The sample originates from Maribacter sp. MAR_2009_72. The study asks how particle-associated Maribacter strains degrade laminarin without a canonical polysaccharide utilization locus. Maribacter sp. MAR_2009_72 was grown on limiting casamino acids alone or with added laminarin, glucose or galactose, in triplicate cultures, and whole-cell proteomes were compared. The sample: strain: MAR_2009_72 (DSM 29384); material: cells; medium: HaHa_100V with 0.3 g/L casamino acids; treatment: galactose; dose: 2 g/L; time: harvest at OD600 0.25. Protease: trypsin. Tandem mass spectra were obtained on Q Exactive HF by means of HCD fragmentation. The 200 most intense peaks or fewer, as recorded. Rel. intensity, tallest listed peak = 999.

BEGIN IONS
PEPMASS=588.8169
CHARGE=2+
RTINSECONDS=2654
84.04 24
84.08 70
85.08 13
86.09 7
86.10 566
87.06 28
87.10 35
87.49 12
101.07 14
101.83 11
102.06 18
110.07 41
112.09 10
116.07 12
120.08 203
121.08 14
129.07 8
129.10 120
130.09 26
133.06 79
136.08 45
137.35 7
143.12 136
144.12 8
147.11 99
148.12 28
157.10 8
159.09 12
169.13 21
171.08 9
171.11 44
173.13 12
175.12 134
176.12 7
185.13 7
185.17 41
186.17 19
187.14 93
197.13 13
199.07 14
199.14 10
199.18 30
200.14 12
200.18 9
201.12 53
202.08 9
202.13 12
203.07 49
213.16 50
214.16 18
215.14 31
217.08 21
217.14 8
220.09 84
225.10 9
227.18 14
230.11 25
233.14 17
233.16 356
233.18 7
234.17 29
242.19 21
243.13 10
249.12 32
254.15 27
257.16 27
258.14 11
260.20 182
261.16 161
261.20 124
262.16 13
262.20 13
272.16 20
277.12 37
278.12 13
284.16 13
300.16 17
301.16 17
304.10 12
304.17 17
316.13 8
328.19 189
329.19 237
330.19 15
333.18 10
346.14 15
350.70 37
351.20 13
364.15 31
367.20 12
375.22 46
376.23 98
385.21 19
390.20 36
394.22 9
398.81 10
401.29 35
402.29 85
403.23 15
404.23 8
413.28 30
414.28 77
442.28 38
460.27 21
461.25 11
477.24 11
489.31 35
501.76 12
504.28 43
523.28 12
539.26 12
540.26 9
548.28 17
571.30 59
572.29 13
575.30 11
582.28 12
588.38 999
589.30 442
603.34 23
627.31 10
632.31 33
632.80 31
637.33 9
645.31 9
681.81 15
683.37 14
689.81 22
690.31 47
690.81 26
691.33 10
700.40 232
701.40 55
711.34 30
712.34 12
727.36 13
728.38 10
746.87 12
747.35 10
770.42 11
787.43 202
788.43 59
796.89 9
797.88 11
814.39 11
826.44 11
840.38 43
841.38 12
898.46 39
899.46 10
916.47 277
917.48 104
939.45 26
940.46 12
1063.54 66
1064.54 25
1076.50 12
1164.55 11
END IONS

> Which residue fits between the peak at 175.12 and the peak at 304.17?
The residue matching the gap of 129.05 is glutamate (E), residue mass 129.04.

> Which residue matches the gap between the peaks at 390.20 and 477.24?
The distance between the peaks is 87.04, which fits the residue mass of serine (S), 87.03.

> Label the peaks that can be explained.
86.10: immonium L/I, 233.16: a2, 916.47: y8, 700.40: y6, 120.08: immonium F, 787.43: y7, 261.16: b2, 175.12: y1, 917.48: y8+i, 1063.54: y9, 788.43: y7+i, 701.40: y6+i, 201.12: int. VT, 504.28: y4, 898.46: y8-H2O, 277.12: int. FE, 350.70: y6^2, 390.20: b3, 87.10: immonium L/I+i, 249.12: int. FE-CO, 364.15: int. FES, 234.17: a2+i, 1064.54: y9+i, 84.04: immonium E-H2O, 603.34: y5, 217.08: int. ES, 169.13: int. PV-CO, 385.21: y3-H2O, 102.06: immonium E, 304.17: y2, 346.14: int. FES-H2O, 403.23: y3, 199.07: int. ES-H2O, 683.37: y6-NH3, 121.08: immonium F+i, 284.16: int. SPV, 351.20: y6^2+i, 262.16: b2+i, 197.13: int. PV, 173.13: int. VT-CO, 523.28: y9-H2O^2, 202.13: int. VT+i, 477.24: b4, 899.46: y8-H2O+i, 112.09: immonium R-NH3, 394.22: y7^2, 404.23: y3+i, 176.12: y1+i

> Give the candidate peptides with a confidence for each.
IFESPVTVER [99%]

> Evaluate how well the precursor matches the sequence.
The calculated m/z comes out at 588.8166, for an error of +0.5 ppm.